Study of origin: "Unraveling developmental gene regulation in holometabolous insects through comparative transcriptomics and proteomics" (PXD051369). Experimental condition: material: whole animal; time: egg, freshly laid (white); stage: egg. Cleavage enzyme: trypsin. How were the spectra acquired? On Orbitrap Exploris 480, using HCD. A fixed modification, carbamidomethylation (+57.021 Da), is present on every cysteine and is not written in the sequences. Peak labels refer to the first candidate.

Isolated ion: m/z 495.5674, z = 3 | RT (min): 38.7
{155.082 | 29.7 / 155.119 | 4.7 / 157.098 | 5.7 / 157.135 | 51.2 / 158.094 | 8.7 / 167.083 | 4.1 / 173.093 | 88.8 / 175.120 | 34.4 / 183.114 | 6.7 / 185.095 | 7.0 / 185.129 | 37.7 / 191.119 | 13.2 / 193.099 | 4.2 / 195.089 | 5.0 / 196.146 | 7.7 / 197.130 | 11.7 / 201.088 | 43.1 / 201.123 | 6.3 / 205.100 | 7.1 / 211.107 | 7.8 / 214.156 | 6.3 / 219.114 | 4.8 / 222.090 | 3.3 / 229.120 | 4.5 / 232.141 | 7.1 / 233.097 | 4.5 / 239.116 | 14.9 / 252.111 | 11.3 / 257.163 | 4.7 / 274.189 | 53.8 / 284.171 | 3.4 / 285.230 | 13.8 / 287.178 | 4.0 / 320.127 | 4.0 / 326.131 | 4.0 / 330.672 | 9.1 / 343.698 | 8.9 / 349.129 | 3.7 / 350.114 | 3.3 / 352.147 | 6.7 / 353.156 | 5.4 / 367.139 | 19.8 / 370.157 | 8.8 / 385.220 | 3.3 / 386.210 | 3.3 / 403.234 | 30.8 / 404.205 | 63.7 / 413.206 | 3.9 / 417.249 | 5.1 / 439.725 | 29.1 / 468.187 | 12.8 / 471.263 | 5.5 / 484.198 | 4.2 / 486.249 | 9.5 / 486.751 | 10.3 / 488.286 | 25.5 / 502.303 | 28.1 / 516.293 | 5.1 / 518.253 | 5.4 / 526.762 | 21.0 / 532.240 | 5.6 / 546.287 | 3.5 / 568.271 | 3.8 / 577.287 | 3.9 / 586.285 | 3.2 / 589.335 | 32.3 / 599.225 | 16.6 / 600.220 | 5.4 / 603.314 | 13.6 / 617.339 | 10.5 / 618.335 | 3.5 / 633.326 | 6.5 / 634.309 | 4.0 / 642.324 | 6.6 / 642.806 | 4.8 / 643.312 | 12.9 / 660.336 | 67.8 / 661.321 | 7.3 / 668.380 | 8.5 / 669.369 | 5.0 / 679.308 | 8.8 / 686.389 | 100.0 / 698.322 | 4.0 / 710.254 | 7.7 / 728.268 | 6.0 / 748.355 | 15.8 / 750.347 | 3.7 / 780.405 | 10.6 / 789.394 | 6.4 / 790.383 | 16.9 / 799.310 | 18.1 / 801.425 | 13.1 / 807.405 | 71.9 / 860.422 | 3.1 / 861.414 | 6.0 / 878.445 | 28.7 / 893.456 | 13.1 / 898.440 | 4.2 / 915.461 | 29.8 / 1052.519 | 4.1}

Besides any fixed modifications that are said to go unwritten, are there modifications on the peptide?
No, there is none to report.

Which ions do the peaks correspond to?
175.120 [y1 +R]; 274.189 [y2 +V]; 403.234 [y3 +E]; 502.303 [y4 +V]; 589.335 [y5 +S]; 686.389 [y6 +P]; 343.698 [y6(2+)]; 915.461 [y8 +ND]; 1052.519 [y9 +H]; 526.762 [y9(2+)]; 577.287 [y10(2+) +T]; 642.806 [y11(2+) +M]; 201.088 [b2 +AE]; 799.310 [b7]; 158.094 [y1-NH3]; 257.163 [y2-NH3]; 385.220 [y3-H2O]; 386.210 [y3-NH3]; 668.380 [y6-H2O]; 898.440 [y8-NH3]; 518.253 [y9-NH3(2+)]; 698.322 [y12-H2O(2+)]; 173.093 [a2]; 352.147 [int MTH-H2O]; 367.139 [int HND]; 370.157 [int MTH]; 413.206 [int PSVE]; 468.187 [int THND]; 484.198 [int MTHN]

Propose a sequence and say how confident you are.
AEMTHNDPSVEVR (0.99)

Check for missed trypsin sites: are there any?
No.

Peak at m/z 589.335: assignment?
m/z 589.335 is assigned as y5, that is, the last 5 residues (SVEVR), charge 1+.